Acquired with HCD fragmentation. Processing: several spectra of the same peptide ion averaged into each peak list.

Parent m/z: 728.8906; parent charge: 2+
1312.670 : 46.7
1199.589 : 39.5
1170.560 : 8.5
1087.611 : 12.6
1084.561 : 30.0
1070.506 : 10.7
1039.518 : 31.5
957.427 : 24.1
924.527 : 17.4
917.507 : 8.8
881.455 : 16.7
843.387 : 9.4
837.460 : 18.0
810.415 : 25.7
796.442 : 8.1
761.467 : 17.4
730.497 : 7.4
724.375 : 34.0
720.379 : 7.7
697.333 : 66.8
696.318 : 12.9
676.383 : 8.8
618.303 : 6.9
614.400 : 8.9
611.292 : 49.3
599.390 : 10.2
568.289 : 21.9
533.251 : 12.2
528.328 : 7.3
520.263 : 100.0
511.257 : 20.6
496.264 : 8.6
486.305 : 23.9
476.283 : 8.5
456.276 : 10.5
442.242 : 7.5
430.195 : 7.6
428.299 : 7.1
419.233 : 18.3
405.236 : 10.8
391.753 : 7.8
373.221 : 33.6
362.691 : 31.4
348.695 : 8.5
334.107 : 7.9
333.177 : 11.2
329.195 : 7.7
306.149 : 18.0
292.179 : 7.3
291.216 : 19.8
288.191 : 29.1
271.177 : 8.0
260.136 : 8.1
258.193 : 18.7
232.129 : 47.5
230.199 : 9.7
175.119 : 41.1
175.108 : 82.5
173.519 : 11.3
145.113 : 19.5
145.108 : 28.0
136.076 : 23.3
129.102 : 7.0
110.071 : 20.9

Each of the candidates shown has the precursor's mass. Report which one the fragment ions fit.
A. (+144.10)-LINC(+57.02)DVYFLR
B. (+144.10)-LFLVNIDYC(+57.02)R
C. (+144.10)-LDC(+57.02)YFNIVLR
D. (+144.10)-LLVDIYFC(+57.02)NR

(+144.10)-LDC(+57.02)YFNIVLR, listed as C. Compare the matched b and y ions: 3 for A, 3 for B, 13 for C and 3 for D.

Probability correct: 0.99
What each peak is:
136.076 immonium Y
145.108 tag ion
175.119 y1
230.199 a1
258.193 b1
271.177 y2-NH3
373.221 b2
533.251 b3
614.400 y5
696.318 b4
720.379 prec-NH3++
761.467 y6
843.387 b5
924.527 y7
957.427 b6
1070.506 b7
1084.561 y8
1199.589 y9